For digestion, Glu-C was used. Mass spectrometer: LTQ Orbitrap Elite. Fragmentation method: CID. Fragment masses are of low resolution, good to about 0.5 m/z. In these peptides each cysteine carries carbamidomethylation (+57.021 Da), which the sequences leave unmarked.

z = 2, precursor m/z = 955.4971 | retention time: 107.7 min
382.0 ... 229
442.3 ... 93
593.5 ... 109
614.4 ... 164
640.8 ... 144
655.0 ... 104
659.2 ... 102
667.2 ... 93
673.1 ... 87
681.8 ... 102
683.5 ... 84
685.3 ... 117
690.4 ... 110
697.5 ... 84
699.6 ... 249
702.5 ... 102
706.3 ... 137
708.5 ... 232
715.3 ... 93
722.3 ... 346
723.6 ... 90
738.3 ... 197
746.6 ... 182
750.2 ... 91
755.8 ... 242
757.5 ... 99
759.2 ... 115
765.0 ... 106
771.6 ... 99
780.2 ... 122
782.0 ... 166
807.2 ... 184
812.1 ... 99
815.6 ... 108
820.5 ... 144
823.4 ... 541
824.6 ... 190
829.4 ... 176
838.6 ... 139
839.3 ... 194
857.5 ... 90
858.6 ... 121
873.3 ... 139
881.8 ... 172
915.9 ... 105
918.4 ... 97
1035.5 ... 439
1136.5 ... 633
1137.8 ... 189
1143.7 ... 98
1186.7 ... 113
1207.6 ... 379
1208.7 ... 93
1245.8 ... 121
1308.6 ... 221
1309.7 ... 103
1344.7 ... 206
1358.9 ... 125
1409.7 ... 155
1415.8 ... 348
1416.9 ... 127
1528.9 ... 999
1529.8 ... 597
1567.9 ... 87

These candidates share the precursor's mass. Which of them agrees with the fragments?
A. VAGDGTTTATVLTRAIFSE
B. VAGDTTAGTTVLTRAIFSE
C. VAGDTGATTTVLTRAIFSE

A - VAGDGTTTATVLTRAIFSE. Ion types: b and y; matched: 19 for A, 15 for B and 15 for C.

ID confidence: 0.99
What each peak is: {"y6": 722.3, "y7": 823.4, "y9": 1035.5, "y10": 1136.5, "y11": 1207.6, "y12": 1308.6, "y12^2+": 655.0, "y13": 1409.7, "y15": 1567.9, "b14": 1344.7, "b15": 1415.8, "b16": 1528.9, "b17^2+": 838.6, "y8-H2O": 918.4, "b8-H2O": 685.3, "y3 or b5-H2O": 382.0, "y7 isotope": 824.6, "y11 isotope": 1208.7, "y12 isotope": 1309.7, "b15 isotope": 1416.9, "b16 isotope": 1529.8}